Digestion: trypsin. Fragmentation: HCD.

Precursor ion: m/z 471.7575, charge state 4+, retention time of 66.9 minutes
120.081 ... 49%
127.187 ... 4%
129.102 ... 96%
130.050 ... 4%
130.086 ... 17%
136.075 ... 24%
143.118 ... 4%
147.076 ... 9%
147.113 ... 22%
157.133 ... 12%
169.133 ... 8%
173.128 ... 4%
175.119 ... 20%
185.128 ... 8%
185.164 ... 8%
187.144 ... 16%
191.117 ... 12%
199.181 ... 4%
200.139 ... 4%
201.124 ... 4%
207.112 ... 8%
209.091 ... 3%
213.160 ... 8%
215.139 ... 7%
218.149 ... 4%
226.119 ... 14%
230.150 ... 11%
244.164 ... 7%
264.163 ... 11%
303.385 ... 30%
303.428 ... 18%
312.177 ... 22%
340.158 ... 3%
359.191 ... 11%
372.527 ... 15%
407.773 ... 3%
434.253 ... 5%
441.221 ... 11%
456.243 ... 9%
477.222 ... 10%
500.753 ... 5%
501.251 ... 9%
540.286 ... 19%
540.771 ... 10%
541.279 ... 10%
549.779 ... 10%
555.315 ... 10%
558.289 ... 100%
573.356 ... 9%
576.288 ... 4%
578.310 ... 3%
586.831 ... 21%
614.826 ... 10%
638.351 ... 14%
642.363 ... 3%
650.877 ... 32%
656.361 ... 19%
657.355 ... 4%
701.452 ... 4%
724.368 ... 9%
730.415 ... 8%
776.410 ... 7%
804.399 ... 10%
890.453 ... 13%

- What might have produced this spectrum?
  TKEPVTLPQNHVVEHR, 99%

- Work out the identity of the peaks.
  175.12 y1
230.15 b2
312.18 y2
340.16 PQN internal
359.19 b3
372.53 y9+++
441.22 y3
456.24 b4
477.22 PQNH internal
500.75 y8-H2O++
501.25 y8-NH3++
540.29 y4
549.78 y9-NH3++
555.32 b5
558.29 y9++
576.29 PQNHV internal
614.83 y10++
638.35 b6-H2O
656.36 b6
776.41 y6
890.45 y7

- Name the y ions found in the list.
  y1, y2, y3, y4, y6, y7, y9 and y10.

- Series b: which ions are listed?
  b2, b3, b4, b5 and b6.

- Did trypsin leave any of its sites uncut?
  missed=1; after K2.